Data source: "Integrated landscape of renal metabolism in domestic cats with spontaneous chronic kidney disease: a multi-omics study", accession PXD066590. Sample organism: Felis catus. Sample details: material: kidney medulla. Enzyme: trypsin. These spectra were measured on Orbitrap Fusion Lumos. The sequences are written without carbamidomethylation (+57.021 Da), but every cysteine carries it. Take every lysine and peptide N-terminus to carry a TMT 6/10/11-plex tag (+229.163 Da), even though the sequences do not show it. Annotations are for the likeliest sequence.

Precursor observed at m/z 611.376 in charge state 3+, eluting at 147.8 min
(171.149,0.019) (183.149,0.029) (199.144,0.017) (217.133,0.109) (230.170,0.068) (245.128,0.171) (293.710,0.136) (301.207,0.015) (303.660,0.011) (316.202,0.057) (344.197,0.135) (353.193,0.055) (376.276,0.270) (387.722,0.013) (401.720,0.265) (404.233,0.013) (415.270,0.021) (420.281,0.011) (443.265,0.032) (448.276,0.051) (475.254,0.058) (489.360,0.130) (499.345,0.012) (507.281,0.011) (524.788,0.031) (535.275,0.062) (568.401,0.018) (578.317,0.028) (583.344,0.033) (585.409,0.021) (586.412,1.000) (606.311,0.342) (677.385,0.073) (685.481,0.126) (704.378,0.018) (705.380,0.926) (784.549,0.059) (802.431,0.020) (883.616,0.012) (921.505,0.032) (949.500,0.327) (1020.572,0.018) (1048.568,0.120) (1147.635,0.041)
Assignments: {"376.276": "y1 +K", "489.360": "y2 +L", "586.412": "y3 +P", "293.710": "y3^2+", "685.481": "y4 +V", "784.549": "y5 +V", "883.616": "y6 +V", "404.233": "b2 +SS", "535.275": "b3 +M", "606.311": "b4 +A", "705.380": "b5 +V", "802.431": "b6 +P", "949.500": "b7 +F", "1048.568": "b8 +V", "1147.635": "b9 +V", "568.401": "y3-18", "507.281": "a3", "578.317": "a4", "677.385": "a5", "921.505": "a7", "1020.572": "a8", "171.149": "internal VV-28", "199.144": "internal VV", "217.133": "internal PF-28", "245.128": "internal PF", "344.197": "internal VPF", "443.265": "internal VPFV", "230.170": "intact tag"}
First choice: SSMAVPFVVVPLK
Confidence: very high
Modified residues: only the fixed ones
Calculated monoisotopic mass: 1831.1047 Da
Share of listed intensity explained: 86%
Bonds covered: 11 of 12
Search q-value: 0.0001
Protein: Complement C3 (C3, A0ABI8ASK7)
Species: Felis catus
Residues whose order the peaks leave open: S1-S2